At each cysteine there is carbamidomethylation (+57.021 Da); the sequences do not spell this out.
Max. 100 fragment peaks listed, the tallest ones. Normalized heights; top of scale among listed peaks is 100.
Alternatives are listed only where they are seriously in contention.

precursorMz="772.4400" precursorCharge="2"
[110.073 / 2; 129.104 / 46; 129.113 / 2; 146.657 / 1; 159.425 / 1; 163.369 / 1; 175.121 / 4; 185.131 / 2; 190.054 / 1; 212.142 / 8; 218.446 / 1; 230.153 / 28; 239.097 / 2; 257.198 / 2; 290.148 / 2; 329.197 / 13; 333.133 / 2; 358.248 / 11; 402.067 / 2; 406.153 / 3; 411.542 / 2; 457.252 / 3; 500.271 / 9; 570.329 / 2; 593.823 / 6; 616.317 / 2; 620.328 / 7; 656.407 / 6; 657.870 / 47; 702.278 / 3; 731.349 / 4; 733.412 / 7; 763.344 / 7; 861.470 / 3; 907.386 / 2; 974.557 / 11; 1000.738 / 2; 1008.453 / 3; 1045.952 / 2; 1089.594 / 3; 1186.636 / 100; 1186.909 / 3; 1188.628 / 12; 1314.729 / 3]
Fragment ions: 175.121 y_1 | 212.142 b_2-H2O | 230.153 b_2 | 329.197 y_3 | 358.248 b_3 | 457.252 y_4 | 570.329 b_5 | 593.823 y_10^2 | 620.328 y_5 | 657.870 y_11^2 | 733.412 y_6 | 861.470 y_7 | 974.557 y_8 | 1089.594 y_9 | 1186.636 y_10 | 1314.729 y_11
Potential peptides: {"TKKPDLQIYQPGR": 0.99}
Mods: none | Molecular formula: C69H114N20O20 | Calculated monoisotopic mass: 1542.8518 Da | Intensity explained: 67% | From protein: Telomerase-binding protein EST1A (SMG6, Q86US8) | Protein's organism: Homo sapiens

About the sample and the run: Organism: Homo sapiens. Enzymatic digestion was performed using trypsin. Spectra were acquired by HCD fragmentation.